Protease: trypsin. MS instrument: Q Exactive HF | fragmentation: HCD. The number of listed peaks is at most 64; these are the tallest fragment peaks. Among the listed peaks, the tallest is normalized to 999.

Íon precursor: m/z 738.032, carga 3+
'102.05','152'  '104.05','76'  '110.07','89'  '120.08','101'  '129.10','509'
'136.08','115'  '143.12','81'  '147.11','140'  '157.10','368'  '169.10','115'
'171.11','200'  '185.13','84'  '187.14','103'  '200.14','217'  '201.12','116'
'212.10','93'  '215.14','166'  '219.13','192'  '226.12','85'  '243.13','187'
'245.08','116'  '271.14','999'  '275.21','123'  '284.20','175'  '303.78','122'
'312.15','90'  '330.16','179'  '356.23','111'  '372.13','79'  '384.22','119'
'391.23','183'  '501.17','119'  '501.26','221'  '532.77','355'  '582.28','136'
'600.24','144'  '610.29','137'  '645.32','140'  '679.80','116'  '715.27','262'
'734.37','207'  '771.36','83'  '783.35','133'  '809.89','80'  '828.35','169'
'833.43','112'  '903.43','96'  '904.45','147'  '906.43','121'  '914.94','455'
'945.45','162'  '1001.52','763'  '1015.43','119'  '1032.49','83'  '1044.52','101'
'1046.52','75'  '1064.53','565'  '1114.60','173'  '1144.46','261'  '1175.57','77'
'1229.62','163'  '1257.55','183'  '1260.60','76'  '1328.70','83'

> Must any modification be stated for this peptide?
Yes. The peptide carries the following: carbamidomethylation on C7.

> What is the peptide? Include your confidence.
1) GVNLPNC[Carbamidomethyl]EVDLPAVSEQDKK, probability 99%

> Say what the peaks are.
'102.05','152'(Imm-E)  '104.05','76'(?)  '110.07','89'(?)  '120.08','101'(?)  '129.10','509'(a2)
'136.08','115'(?)  '143.12','81'(?)  '147.11','140'(y1)  '157.10','368'(b2)  '169.10','115'(?)
'171.11','200'(?)  '185.13','84'(?)  '187.14','103'(?)  '200.14','217'(?)  '201.12','116'(?)
'212.10','93'(?)  '215.14','166'(?)  '219.13','192'(?)  '226.12','85'(?)  '243.13','187'(?)
'245.08','116'(?)  '271.14','999'(b3)  '275.21','123'(y2)  '284.20','175'(?)  '303.78','122'(?)
'312.15','90'(?)  '330.16','179'(?)  '356.23','111'(a4)  '372.13','79'(int. PNC[Carbamidomethyl])  '384.22','119'(b4)
'391.23','183'(?)  '501.17','119'(int. PNC[Carbamidomethyl]E)  '501.26','221'(y9^2+)  '532.77','355'(?)  '582.28','136'(?)
'600.24','144'(int. PNC[Carbamidomethyl]EV)  '610.29','137'(?)  '645.32','140'(?)  '679.80','116'(?)  '715.27','262'(int. PNC[Carbamidomethyl]EVD)
'734.37','207'(y6)  '771.36','83'(?)  '783.35','133'(?)  '809.89','80'(?)  '828.35','169'(?)
'833.43','112'(y7)  '903.43','96'(?)  '904.45','147'(?)  '906.43','121'(y16-NH3^2+)  '914.94','455'(y16^2+)
'945.45','162'(?)  '1001.52','763'(y9)  '1015.43','119'(?)  '1032.49','83'(?)  '1044.52','101'(?)
'1046.52','75'(?)  '1064.53','565'(?)  '1114.60','173'(y10)  '1144.46','261'(?)  '1175.57','77'(?)
'1229.62','163'(?)  '1257.55','183'(?)  '1260.60','76'(?)  '1328.70','83'(y12)

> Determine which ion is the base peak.
Ion: b3. m/z: 271.14. Corresponds to the first 3 residues (GVN), charge 1+.